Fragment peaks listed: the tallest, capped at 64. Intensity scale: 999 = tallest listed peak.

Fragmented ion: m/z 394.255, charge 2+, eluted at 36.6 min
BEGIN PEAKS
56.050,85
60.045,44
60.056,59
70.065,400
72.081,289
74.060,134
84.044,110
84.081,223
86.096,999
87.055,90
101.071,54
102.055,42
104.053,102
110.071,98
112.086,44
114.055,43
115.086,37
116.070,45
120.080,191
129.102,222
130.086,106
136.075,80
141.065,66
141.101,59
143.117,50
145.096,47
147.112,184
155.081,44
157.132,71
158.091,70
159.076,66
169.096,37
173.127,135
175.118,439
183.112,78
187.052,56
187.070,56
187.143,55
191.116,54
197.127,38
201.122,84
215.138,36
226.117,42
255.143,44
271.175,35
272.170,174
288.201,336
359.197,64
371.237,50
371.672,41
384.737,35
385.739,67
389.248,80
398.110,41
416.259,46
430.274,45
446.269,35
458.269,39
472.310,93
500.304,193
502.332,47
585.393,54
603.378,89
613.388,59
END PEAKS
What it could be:
1. ITALTLR	long shot
2. TALLTLR	long shot
Measured neutral mass: 786.495 Da
Peaks accounted for for the leading candidate: 175.118 -> y1, 288.201 -> y2, 389.248 -> y3, 502.332 -> y4, 215.138 -> b2, 500.304 -> b5, 613.388 -> b6, 158.091 -> y1-NH3, 271.175 -> y2-NH3, 371.237 -> y3-H2O, 197.127 -> b2-H2O, 187.143 -> a2, 472.310 -> a5, 585.393 -> a6, 385.739 -> precursor-NH3++, 74.060 -> imm. T, 86.096 -> imm. L/I, 112.086 -> imm. R-NH3

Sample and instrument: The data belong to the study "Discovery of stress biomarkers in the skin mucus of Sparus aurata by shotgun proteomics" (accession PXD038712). The biological source of the sample is Sparus aurata. Sample conditions: material: skin mucus; treatment: hypoxia. Cleaved with trypsin. Spectrometer: Q Exactive.